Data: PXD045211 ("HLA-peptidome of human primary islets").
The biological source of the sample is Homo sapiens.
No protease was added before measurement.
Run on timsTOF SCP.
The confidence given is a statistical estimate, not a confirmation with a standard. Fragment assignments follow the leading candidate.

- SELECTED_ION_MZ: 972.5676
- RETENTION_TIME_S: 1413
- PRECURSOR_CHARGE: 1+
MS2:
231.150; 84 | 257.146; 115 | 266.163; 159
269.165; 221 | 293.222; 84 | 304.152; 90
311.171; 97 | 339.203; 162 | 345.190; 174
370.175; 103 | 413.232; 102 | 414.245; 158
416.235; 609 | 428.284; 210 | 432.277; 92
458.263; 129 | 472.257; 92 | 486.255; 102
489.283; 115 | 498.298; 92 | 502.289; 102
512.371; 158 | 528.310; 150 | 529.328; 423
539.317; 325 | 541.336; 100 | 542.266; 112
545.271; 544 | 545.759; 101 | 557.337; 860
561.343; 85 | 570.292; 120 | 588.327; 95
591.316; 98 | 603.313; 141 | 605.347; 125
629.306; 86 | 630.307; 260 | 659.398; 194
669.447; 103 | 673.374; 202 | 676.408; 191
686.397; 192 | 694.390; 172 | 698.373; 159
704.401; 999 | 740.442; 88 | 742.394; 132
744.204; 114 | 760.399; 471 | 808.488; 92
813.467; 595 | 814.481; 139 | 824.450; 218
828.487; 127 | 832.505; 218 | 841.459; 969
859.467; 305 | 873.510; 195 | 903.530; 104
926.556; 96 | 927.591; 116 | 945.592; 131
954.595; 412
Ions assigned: 269.165 (y(2)) | 416.235 (y(3)) | 428.284 (b(4)) | 458.263 (internal-LSKE) | 539.317 (b(5)-H2O) | 545.271 (y(4)) | 557.337 (b(5)) | 673.374 (y(5)) | 676.408 (a(6)) | 686.397 (b(6)-H2O) | 704.401 (b(6)) | 742.394 (y(6)-H2O) | 760.399 (y(6)) | 813.467 (a(7)) | 814.481 (a(7) isotope) | 824.450 (b(7)-NH3) | 841.459 (b(7)) | 873.510 (y(7))
Call: VLSKEFHL
Estimated confidence: 99%
Modifications: none | Elemental formula: C46H73N11O12 | Calculated mass: 971.5440 Da | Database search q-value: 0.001 | Protein match: Protein SET (SET, Q01105) | Location: 151-158 | Observed mass: 971.560 Da | Residues the ladder does not order: none